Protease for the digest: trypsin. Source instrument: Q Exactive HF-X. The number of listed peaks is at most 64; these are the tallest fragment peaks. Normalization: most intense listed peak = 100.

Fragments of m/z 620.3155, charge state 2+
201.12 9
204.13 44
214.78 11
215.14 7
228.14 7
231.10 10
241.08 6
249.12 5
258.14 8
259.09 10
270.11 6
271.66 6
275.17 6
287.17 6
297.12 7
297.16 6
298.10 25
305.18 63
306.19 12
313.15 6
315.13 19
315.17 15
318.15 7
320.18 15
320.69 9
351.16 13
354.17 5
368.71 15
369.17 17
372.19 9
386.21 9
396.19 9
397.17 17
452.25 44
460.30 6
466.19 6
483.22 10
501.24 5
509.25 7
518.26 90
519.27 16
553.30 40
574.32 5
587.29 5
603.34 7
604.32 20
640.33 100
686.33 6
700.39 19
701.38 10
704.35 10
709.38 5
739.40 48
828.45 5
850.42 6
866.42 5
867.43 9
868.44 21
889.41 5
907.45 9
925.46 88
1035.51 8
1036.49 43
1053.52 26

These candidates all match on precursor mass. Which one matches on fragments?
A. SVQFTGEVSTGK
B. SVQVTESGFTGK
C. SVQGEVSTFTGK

Best fit: C

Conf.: 99%
Interpreted peaks:
a3	287.17
internal QGE-H2O	297.12
b3-H2O	297.16
y3	305.18
internal QGE	315.13
b3	315.17
b4	372.19
y4	452.25
b5-H2O	483.22
b5	501.24
y10-H2O 2+	518.26
y5	553.30
y6	640.33
y7	739.40
y8-H2O	850.42
y8	868.44
y9-H2O	907.45
y9	925.46
y10-H2O	1035.51
b10	1036.49
y10	1053.52